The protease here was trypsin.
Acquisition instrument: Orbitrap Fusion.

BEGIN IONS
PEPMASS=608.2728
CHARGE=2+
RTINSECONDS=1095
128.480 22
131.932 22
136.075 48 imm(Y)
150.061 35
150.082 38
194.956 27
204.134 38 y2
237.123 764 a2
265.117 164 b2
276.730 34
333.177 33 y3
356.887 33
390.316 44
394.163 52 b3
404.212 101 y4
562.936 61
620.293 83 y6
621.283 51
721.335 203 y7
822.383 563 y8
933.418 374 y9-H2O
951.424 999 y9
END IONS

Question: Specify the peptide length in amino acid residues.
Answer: 11 amino acid residues.

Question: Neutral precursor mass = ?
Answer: Computed: 1214.531 Da. Method: (m/z − 1.00728) × 2.

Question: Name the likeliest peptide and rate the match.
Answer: TYETTTDAEGK (prob. 99%)

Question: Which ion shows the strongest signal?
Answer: m/z: 951.424 | Ion: y9 | Description: the last 9 residues (ETTTDAEGK), charge 1+